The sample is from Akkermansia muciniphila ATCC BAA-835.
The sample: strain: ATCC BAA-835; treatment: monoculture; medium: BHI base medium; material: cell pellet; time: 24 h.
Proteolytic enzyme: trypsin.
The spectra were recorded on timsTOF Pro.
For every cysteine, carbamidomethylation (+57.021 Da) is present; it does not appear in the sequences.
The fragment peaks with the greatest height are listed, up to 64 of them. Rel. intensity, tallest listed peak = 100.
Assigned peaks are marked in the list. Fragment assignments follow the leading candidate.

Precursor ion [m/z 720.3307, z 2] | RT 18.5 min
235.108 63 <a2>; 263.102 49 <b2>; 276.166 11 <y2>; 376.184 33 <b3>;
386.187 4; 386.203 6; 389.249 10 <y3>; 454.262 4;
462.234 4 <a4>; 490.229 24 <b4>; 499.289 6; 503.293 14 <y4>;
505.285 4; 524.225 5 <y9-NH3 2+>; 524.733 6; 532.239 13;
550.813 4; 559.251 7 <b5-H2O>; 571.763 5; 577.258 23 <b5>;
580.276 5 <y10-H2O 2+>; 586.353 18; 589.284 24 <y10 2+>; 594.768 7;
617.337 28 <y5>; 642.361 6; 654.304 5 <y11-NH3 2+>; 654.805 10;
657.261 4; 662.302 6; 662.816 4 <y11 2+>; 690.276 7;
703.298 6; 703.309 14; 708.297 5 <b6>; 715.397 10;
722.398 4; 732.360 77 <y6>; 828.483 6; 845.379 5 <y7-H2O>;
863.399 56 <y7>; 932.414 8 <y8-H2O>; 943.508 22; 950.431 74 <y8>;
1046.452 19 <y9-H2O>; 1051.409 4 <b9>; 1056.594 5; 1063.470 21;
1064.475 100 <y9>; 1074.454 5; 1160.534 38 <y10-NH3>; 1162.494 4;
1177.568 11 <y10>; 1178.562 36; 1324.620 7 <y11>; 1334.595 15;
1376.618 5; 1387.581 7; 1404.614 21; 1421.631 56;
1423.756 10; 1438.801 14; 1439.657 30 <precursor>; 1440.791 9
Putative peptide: DFLNSMDNNLTR, probability 0.99
Calculated monoisotopic mass: 1438.6511 Da
Precursor mass error: -2.9 ppm
Share of listed intensity explained: 66%
Bonds covered: 10 of 11
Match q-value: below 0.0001
Organism: Akkermansia muciniphila
Stretches of unproven order: T11-R12